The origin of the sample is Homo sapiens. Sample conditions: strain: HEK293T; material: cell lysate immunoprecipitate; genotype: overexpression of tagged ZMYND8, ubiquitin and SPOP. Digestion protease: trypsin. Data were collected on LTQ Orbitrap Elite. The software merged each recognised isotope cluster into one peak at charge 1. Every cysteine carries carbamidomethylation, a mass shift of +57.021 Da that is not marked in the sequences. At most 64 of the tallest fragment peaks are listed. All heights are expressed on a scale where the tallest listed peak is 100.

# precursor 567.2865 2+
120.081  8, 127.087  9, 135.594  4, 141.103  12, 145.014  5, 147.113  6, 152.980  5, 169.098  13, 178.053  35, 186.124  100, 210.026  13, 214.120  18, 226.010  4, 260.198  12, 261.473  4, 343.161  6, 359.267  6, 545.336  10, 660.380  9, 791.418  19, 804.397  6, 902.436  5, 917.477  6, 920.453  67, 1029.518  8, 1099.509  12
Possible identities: {"NVEMDWVLK": "very strong, 99%"}
Modified residues: none
Precursor error: -0.2 ppm
Intensity explained: 62%
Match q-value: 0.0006
Species: Homo sapiens
Termini: one end was not made by the enzyme
Matched peaks:
* 147.113 = y1
* 186.124 = a2
* 214.120 = b2
* 260.198 = y2
* 343.161 = b3
* 359.267 = y3
* 660.380 = y5
* 791.418 = y6
* 902.436 = y7-18
* 920.453 = y7